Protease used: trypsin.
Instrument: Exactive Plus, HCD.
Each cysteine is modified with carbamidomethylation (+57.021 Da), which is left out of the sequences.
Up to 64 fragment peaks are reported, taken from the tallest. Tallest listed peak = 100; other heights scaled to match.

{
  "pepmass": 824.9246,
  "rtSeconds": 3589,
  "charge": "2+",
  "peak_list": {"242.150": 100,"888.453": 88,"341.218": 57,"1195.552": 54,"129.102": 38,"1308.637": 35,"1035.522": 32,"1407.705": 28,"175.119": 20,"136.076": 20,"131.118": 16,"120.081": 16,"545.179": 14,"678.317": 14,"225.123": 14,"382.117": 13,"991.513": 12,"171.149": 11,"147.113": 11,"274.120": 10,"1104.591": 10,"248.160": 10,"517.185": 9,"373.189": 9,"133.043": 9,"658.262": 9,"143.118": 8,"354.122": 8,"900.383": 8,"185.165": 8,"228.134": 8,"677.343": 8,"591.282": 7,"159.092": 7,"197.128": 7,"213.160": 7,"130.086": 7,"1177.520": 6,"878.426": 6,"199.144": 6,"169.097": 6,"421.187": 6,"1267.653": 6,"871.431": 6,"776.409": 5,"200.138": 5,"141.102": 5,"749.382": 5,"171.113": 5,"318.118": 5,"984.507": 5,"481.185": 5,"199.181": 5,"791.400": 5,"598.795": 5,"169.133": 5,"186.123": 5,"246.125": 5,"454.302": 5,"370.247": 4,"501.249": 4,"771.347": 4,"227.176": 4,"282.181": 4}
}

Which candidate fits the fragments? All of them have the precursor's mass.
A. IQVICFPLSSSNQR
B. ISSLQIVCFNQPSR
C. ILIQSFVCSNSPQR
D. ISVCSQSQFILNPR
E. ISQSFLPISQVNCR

Candidate A, IQVICFPLSSSNQR.

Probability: 99%
Assignments: 242.150: b2 | 888.453: y8 | 341.218: b3 | 1195.552: y10 | 1308.637: y11 | 1035.522: y9 | 1407.705: y12 | 175.119: y1 | 120.081: F immonium | 678.317: y6 | 225.123: b2-NH3 | 274.120: internal IC | 373.189: internal VIC | 133.043: C(cam) immonium | 185.165: internal VI-CO | 228.134: internal QV | 591.282: y5 | 213.160: internal VI | 421.187: internal ICF | 871.431: y8-NH3 | 200.138: internal QV-CO | 791.400: y7 | 246.125: internal IC-CO | 454.302: b4 | 501.249: internal QVIC